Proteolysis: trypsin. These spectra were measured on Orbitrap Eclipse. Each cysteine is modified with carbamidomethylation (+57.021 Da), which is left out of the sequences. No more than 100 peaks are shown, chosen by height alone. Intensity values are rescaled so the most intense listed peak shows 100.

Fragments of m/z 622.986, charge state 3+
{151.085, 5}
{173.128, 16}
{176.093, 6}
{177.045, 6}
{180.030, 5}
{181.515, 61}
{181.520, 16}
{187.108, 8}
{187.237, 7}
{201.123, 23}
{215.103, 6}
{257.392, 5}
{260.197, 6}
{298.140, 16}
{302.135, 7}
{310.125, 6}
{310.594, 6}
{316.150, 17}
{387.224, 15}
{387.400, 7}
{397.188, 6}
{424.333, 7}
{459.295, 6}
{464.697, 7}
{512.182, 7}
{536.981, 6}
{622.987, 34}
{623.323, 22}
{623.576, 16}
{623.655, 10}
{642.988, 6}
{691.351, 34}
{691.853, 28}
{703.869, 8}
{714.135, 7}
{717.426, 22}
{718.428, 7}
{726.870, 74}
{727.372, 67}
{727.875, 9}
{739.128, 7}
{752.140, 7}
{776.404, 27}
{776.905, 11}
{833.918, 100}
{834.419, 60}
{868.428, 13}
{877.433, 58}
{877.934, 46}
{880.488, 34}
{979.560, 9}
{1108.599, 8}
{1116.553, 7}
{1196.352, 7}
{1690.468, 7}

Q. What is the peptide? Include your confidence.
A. ISDVASDAEVYGGKNTIK [99%]

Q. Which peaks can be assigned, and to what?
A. 173.13 is a_2, 187.11 is int(DV-CO), 201.12 is b_2, 215.10 is int(DV), 260.20 is y_2, 298.14 is b_3-H2O, 302.14 is int(SDV), 316.15 is b_3, 622.99 is precursor+++, 623.32 is precursor+++ iso1, 623.66 is precursor+++ iso2, 691.35 is y_13++, 691.85 is y_13++ iso1, 717.43 is y_7, 718.43 is y_7 iso1, 726.87 is y_14++, 727.37 is y_14++ iso1, 727.88 is y_14++ iso2, 776.40 is y_15++, 776.91 is y_15++ iso1, 833.92 is y_16++, 834.42 is y_16++ iso1, 868.43 is y_17-H2O++, 877.43 is y_17++, 877.93 is y_17++ iso1, 880.49 is y_8, 979.56 is y_9, 1108.60 is y_10

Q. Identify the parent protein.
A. ACT domain-containing protein (CHLRE_18g749447v5, A0A2K3CNJ5), residues 390 to 407.

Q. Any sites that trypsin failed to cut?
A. Cleavage did not occur after K14; the total is 1.